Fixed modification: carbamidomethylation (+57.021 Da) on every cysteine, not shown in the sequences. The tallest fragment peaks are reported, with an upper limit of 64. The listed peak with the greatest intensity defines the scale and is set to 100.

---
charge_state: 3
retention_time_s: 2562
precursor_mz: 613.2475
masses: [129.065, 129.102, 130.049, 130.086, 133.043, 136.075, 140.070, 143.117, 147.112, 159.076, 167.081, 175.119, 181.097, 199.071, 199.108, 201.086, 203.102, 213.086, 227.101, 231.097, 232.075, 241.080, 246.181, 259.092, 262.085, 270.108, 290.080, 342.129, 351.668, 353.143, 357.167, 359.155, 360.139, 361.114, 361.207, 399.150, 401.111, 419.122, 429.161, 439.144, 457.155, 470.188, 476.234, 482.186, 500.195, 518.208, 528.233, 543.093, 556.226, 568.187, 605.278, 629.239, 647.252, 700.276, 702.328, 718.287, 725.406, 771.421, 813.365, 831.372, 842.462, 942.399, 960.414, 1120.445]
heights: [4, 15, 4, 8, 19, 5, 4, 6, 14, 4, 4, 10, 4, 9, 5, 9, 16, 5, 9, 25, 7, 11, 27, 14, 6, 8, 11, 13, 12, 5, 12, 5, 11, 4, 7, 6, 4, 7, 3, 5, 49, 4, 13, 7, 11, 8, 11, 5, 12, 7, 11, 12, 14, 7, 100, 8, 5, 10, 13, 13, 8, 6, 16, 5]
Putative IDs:
#1 TEESAEACEEPEDDVK, probability 99%
Modified residues: only the fixed ones
Monoisotopic mass: 1836.7207 Da
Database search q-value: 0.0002
Source protein: ATP-dependent RNA helicase DDX18 (Ddx18, Q8K363)
Precursor neutral mass: 1836.721 Da
Residues the ladder does not order: T1-E2, S4-A5
Peaks accounted for: 702.328 y6, 457.155 int(PEDD), 246.181 y2, 231.097 b2, 133.043 Imm-C(cam), 960.414 y8, 203.102 a2, 129.102 y1-H2O, 147.112 y1, 647.252 b6, 259.092 int(EE), 813.365 y7-H2O, 831.372 y7, 476.234 y4, 342.129 b3-H2O, 351.668 y6++, 629.239 b6-H2O, 556.226 int(PEDDV), 605.278 y5, 290.080 int(CE), 360.139 b3, 241.080 int(EE-H2O), 500.195 b5-H2O, 227.101 int(EP), 201.086 int(AE), 718.287 b7, 130.086 y1-NH3, 518.208 b5, 361.207 y3, 419.122 int(CEE), 700.276 b7-H2O, 232.075 int(AC), 262.085 int(CE-CO), 942.399 y8-H2O, 359.155 int(SAEA), 1120.445 y9, 199.108 int(EP-CO), 213.086 b2-H2O, 361.114 int(EAC), 401.111 int(CEE-H2O), 159.076 int(SA), 429.161 b4-H2O

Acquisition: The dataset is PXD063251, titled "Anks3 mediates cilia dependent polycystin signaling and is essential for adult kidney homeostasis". The origin of the sample is Mus musculus. Experimental condition: strain: Pkd1 flox/flox; Pax8rtTA; TetOCre; material: primary kidney cell culture; extract: anti-Anks3 immunoprecipitate, 75 kDa gel band. The enzyme used for digestion was trypsin. Data acquired on Q Exactive Plus.